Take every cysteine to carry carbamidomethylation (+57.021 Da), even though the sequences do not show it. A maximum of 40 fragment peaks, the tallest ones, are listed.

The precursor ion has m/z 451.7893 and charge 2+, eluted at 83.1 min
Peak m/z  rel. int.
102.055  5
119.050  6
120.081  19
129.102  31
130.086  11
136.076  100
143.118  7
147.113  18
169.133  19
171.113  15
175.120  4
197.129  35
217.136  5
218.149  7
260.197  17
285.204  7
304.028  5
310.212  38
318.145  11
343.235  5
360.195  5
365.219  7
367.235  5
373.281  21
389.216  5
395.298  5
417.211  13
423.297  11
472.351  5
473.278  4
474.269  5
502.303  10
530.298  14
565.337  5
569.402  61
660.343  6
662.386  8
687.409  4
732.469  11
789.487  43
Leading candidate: IGYPVILK, 0.99
Modified residues: none
Formula: C45H75N9O10
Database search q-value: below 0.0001
Peak identities: [(129.102, "y1-H2O+"), (130.086, "y1-NH3+"), (136.076, "Y immonium"), (143.118, "a2+"), (147.113, "y1+"), (169.133, "internal PV-CO"), (171.113, "b2+"), (197.129, "internal PV"), (260.197, "y2+"), (285.204, "y5++"), (310.212, "internal PVI"), (318.145, "internal GYP"), (360.195, "internal YPV"), (373.281, "y3+"), (417.211, "internal GYPV"), (423.297, "internal PVIL"), (472.351, "y4+"), (473.278, "internal YPVI"), (502.303, "a5+"), (530.298, "b5+"), (569.402, "y5+"), (732.469, "y6+"), (789.487, "y7+")]

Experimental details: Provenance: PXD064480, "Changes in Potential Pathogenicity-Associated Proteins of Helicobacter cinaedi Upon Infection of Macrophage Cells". The sample analysed here came from Helicobacter cinaedi CCUG 18818 = ATCC BAA-847. Recorded for this sample: strain: ATCC BAA-847. The protein sample was treated with trypsin for digestion. Data acquired on Q Exactive HF.